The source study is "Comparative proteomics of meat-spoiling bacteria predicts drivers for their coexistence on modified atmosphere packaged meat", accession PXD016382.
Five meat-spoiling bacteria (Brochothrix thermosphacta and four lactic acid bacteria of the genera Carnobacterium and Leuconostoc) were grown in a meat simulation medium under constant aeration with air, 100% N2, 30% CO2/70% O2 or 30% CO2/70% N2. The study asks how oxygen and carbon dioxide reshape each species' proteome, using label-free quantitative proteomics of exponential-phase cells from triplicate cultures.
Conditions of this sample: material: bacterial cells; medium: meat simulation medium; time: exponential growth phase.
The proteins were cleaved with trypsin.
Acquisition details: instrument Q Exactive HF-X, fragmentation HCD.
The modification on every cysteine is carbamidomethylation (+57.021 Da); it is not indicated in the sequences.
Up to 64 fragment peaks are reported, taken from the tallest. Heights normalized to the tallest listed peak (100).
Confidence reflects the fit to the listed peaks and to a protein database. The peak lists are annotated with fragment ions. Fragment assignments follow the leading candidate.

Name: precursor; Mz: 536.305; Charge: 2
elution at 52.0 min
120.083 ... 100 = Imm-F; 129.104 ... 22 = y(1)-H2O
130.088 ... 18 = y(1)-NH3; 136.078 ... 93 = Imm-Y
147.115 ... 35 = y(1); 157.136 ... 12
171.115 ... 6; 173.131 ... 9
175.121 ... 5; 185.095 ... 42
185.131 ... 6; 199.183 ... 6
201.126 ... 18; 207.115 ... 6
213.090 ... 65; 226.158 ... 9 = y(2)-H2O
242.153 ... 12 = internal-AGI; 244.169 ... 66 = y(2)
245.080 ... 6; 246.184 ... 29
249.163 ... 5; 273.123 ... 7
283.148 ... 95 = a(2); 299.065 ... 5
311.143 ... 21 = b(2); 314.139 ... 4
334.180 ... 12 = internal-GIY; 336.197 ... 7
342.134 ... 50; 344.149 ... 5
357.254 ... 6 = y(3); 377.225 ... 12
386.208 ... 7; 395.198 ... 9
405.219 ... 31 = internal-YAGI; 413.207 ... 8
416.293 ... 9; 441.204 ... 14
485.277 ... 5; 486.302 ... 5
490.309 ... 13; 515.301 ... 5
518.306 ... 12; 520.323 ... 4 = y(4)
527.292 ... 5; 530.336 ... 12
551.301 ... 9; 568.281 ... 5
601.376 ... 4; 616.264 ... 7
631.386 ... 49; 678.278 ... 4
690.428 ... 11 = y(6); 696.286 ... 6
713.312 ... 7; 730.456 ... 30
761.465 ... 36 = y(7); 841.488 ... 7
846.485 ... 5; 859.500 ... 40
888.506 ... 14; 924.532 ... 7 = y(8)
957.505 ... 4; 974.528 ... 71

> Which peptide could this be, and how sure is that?
FYAGIYIPK
Confidence: confident

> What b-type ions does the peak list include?
b2.